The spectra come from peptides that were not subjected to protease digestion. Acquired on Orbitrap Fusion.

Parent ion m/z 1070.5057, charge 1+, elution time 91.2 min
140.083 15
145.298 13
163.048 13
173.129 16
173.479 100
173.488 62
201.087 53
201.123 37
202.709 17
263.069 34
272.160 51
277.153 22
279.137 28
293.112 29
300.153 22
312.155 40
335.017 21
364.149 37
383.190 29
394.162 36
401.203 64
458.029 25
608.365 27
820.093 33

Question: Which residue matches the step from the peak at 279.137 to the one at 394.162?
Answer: The spacing of 115.025 matches aspartate (D), whose residue mass is 115.027.

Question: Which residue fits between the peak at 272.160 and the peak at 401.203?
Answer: A difference of 129.043 is observed; it matches glutamate (E), residue mass 129.043.

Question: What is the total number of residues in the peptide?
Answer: It has 9 residues.

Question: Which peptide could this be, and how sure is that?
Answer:
#1 SLAEYIDM[Oxidation]I (0.99)

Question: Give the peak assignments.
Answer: 401.203 (b4); 272.160 (b3); 364.149 (AEY internal); 201.123 (b2); 394.162 (y3); 383.190 (b4-H2O); 279.137 (y2); 173.129 (a2)